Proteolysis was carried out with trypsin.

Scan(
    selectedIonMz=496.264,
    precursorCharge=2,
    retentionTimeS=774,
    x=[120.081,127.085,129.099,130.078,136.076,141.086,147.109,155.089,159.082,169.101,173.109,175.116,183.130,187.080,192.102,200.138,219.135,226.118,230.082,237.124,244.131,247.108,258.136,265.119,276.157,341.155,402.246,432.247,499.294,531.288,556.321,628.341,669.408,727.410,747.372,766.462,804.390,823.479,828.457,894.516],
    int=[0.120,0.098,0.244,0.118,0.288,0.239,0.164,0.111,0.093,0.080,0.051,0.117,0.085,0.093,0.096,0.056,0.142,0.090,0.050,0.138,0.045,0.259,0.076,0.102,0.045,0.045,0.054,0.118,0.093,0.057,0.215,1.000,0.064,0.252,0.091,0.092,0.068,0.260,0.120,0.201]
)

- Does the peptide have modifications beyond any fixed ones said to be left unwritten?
  Nope.

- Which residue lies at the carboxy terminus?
  R (arginine).

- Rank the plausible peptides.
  {"YTVPENIR": "very high"}

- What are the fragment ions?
  136.076 -> Imm-Y | 175.116 -> y1+ | 237.124 -> a2+ | 247.108 -> b2-H2O+ | 265.119 -> b2+ | 402.246 -> y3+ | 531.288 -> y4+ | 628.341 -> y5+ | 727.410 -> y6+ | 828.457 -> y7+